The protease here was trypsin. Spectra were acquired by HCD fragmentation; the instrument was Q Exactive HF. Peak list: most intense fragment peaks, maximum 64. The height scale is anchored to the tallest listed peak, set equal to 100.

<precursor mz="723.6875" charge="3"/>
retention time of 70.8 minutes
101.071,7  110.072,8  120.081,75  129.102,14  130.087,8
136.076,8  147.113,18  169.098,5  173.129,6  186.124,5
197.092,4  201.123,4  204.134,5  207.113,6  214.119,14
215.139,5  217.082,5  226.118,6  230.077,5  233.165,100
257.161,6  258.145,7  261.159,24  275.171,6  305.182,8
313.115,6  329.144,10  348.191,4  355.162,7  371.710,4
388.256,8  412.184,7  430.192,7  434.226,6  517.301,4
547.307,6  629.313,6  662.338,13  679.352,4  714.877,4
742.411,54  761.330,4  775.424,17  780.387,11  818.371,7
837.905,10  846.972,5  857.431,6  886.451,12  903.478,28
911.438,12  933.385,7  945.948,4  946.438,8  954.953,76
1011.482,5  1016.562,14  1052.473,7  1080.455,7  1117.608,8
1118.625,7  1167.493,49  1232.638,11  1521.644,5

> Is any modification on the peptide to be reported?
None.

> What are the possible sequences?
FISFDSDRSGTVDPQELQK, 0.99

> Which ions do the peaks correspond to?
y_1+ at 147.113 | y_2+ at 275.171 | y_3+ at 388.256 | y_4+ at 517.301 | y_6+ at 742.411 | y_6++ at 371.710 | y_7+ at 857.431 | y_12++ at 679.352 | y_14++ at 780.387 | y_15++ at 837.905 | y_16++ at 911.438 | y_17++ at 954.953 | y_18++ at 1011.482 | b_2+ at 261.159 | b_3+ at 348.191 | y_1-H2O+ at 129.102 | y_1-NH3+ at 130.087 | y_2-H2O+ at 257.161 | y_2-NH3+ at 258.145 | y_17-H2O++ at 945.948 | y_17-NH3++ at 946.438 | b_15-NH3++ at 818.371 | a_2+ at 233.165 | int(IS-CO) at 173.129 | int(IS) at 201.123 | int(PQ) at 226.118 | int(PQE) at 355.162 | imm. Q at 101.071 | imm. F at 120.081

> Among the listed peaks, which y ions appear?
y1, y2, y3, y4, y6, y7, y12, y14, y15, y16, y17 and y18.

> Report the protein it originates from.
Sorcin (Sri, Q6P069), residues 109 to 127.